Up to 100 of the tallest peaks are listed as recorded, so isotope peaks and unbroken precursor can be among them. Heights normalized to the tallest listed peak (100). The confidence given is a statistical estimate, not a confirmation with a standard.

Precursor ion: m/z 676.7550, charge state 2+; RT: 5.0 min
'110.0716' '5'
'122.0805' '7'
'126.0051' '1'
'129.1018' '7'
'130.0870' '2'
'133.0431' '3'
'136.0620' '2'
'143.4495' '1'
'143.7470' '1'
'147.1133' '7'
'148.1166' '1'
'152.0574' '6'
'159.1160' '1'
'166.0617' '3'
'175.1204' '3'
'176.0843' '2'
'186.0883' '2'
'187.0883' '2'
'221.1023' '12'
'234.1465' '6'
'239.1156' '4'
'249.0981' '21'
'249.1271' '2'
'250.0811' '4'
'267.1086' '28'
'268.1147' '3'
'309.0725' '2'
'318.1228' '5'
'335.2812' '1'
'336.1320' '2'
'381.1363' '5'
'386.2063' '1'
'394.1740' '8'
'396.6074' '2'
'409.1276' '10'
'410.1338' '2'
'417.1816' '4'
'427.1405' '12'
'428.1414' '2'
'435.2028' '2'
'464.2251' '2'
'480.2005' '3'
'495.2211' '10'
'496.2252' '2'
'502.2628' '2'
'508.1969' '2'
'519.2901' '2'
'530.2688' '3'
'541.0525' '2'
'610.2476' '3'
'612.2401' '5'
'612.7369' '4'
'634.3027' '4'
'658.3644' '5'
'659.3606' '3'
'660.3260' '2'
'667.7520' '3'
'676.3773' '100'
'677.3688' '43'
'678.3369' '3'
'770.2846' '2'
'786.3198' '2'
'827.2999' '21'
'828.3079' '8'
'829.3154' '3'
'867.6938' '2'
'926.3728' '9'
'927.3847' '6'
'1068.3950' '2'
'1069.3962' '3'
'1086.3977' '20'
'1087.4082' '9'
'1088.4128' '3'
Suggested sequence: EHC(cam)VGC(cam)DTC(cam)SK (0.99)
Mods: carbamidomethylation on C3, carbamidomethylation on C6 and carbamidomethylation on C9 | Molecular formula: C50H81N17O21S3 | Theoretical neutral mass: 1351.4955 Da | Explained intensity: 48% | Bond coverage: 10 of 10 | Precursor neutral mass: 1351.495 Da
Fragment annotation:
110.0716 → imm(H)
129.1018 → y1-H2O
130.0870 → y1-NH3
133.0431 → imm(C(cam))
147.1133 → y1
148.1166 → y1 13C
234.1465 → y2
239.1156 → a2
249.0981 → b2-H2O
267.1086 → b2
268.1147 → b2 13C
394.1740 → y3
409.1276 → b3-H2O
410.1338 → b3-H2O 13C
427.1405 → b3
428.1414 → b3 13C
495.2211 → y4
496.2252 → y4 13C
508.1969 → b4-H2O
610.2476 → y5
612.2401 → y10²⁺
612.7369 → y10²⁺ 13C
667.7520 → prec-H2O²⁺
770.2846 → y6
827.2999 → y7
828.3079 → y7 13C
829.3154 → y7 13C2
926.3728 → y8
1068.3950 → y9-H2O
1069.3962 → y9-NH3
1086.3977 → y9
1087.4082 → y9 13C
1088.4128 → y9 13C2

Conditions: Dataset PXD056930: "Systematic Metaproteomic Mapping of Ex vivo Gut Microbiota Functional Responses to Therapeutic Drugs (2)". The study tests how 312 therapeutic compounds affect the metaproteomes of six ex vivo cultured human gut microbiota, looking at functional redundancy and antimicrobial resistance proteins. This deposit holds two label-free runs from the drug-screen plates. Ex vivo fecal microbiota cultured with drugs; proteins trypsin-digested; label-free nanoLC-MS/MS on C18 tip column, 1 h gradient, Orbitrap Exploris 480, DDA top-15 HCD. Conditions of this sample: organism: human gut metagenome; material: feces (ex vivo cultured gut microbiota). The protease used was trypsin. Fragmentation by HCD; spectra measured on Orbitrap Exploris 480.